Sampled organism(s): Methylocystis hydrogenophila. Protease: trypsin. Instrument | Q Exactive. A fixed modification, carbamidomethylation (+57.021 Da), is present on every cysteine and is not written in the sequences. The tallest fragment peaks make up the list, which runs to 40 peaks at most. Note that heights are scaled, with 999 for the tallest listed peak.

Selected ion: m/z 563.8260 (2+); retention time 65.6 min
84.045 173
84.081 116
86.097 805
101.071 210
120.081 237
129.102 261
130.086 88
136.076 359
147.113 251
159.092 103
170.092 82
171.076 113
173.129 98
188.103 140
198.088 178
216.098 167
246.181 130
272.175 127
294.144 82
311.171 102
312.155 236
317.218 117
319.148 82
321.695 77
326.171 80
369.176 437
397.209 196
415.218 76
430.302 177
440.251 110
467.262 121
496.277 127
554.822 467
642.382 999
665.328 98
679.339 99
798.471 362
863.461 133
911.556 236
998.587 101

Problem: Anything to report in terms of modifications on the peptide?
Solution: No, none.

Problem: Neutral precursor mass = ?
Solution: The expression (m/z − 1.00728) × 2 evaluates to 1125.637 Da.

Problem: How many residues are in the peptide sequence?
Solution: Its length is 11 residues.

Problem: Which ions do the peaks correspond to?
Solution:
- y(1)+, 147.113
- y(2)+, 246.181
- y(3)+, 317.218
- y(4)+, 430.302
- y(6)+, 642.382
- y(6)++, 321.695
- y(8)+, 798.471
- y(9)+, 911.556
- y(10)+, 998.587
- b(2)+, 216.098
- y(1)-H2O+, 129.102
- y(1)-NH3+, 130.086
- b(2)-H2O+, 198.088
- b(3)-H2O+, 311.171
- b(3)-NH3+, 312.155
- b(4)-NH3+, 369.176
- b(5)-H2O+, 467.262
- b(7)-H2O+, 679.339
- b(9)-H2O+, 863.461
- a(1)+, 101.071
- a(2)+, 188.103
- p-H2O++, 554.822
- internal-PDL, 326.171
- internal-PDLA, 397.209
- internal-PDLAV, 496.277
- imm(Q-NH3), 84.045
- imm(K-NH3), 84.081
- imm(L/I), 86.097

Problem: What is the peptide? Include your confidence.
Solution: QSLGVPDLAVK
Conf.: high, 99%
Other contenders: nothing close

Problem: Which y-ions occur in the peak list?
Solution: y1, y2, y3, y4, y6, y8, y9 and y10.

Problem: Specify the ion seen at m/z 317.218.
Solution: Ion: y(3)+. m/z: 317.218. Corresponds to the last 3 residues (AVK), charge 1+.